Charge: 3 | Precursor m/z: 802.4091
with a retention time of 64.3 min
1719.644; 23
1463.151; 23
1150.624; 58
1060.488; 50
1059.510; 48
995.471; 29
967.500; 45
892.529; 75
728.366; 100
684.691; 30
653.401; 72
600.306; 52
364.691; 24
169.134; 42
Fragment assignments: 653.401 y6 | 892.529 y9 | 1150.624 y11 | 967.500 y18(2+) | 600.306 b5 | 728.366 b6 | 364.691 b6(2+) | 1059.510 b9
Best hit: SREVQQPSM(+15.99)PVEEPAAPAQLPK (90%)
Chemical formula: C103H169N29O35S
Calculated mass: 2404.2057 Da
Precursor mass error: -0.1 ppm
Matched intensity: 71%
Backbone bonds with an ion: 7 of 21
Protein match: Hematopoietic lineage cell-specific protein (Hcls1, P49710)
Residues: 275-296
Organism: Mus musculus
Specificity: one end was not made by the enzyme

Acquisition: Sample species: Mus musculus. The proteins underwent trypsin digestion. MS instrument: Orbitrap Exploris 480 | fragmentation: HCD.